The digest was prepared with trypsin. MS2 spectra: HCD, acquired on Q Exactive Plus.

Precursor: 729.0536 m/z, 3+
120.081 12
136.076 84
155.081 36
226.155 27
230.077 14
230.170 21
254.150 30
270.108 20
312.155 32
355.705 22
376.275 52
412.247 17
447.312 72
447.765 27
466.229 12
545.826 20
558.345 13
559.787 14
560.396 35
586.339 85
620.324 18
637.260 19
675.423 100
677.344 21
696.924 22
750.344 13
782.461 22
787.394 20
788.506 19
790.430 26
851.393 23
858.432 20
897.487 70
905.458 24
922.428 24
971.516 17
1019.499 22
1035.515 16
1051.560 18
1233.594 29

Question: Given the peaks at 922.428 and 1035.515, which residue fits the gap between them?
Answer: The peaks are 113.087 apart, matching leucine or isoleucine (L/I) with residue mass 113.084.

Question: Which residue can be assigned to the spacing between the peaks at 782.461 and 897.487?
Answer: The spacing of 115.026 matches aspartate (D), whose residue mass is 115.027.

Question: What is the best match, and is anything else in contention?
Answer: (+229.16)-AEGVPVDPGVIATLEDM(+15.99)AR, probability 0.99

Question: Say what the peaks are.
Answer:
- intact tag, 230.170
- GVP internal, 254.150
- DPG internal, 270.108
- PVD internal, 312.155
- PVDPG internal, 466.229
- a4, 558.345
- b4, 586.339
- y5, 637.260
- y6, 750.344
- b6, 782.461
- y7-CH4SO, 787.394
- y7, 851.393
- y8-CH4SO, 858.432
- b7, 897.487
- y8, 922.428
- y9-CH4SO, 971.516
- y9, 1035.515
- b9, 1051.560

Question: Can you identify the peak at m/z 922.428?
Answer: The peak at m/z 922.428 is y8: the last 8 residues (ATLEDMAR), charge 1+.

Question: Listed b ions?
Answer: b4, b6, b7 and b9.